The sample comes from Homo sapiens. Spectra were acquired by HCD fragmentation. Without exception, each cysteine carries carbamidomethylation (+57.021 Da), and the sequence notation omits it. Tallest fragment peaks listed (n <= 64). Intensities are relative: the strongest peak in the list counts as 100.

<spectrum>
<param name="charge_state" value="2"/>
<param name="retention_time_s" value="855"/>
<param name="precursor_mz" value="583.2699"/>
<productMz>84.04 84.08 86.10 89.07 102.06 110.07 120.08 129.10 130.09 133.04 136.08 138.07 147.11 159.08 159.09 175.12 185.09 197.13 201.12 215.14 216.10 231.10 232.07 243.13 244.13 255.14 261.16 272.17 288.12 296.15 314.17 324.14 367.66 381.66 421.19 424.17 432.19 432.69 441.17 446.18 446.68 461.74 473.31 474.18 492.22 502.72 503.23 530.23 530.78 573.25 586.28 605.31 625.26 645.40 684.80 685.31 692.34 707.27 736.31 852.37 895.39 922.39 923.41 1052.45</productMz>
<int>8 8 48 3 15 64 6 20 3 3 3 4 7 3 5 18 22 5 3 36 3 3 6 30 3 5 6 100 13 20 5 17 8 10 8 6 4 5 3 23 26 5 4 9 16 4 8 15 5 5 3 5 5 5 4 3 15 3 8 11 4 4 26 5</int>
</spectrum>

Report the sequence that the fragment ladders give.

For the precursor at m/z 583.2699 in charge state 2+, the neutral mass is 1164.525 Da.

y series read C-terminus first; origin at water plus a proton (19.018):
y1 147.11: +128.09 = K
y2 261.16: +114.05 = N
y3 421.19: +160.03 = C(+57.02)
y4 492.22: +71.03 = A
y5 605.31: +113.09 = L/I
y6 692.34: +87.03 = S
y7 852.37: +160.03 = C(+57.02)
y8 923.41: +71.04 = A
y9 1052.45: +129.04 = E
Between the last y ion and the whole peptide (MH+): 113.08 = L/I

From the N-terminus, the b series, with one proton (1.007) as its origin:
b2 243.13: +242.12 = perhaps E + L/I, or K + N (order unknown)
b3 314.17: +71.04 = A

The peptide comes out as LEACSIACNK, calculated mass 1164.527 Da. The mass differences alone cannot distinguish L from I.

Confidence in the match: very high, 99%
Fragment annotation:
- 84.04: E-H2O immonium
- 84.08: K-NH3 immonium
- 86.10: L/I immonium
- 102.06: E immonium
- 129.10: y_1-H2O
- 130.09: y_1-NH3
- 133.04: C(cam) immonium
- 147.11: y_1
- 215.14: a_2
- 243.13: b_2
- 261.16: y_2
- 314.17: b_3
- 421.19: y_3
- 492.22: y_4
- 605.31: y_5
- 692.34: y_6
- 852.37: y_7
- 923.41: y_8
- 1052.45: y_9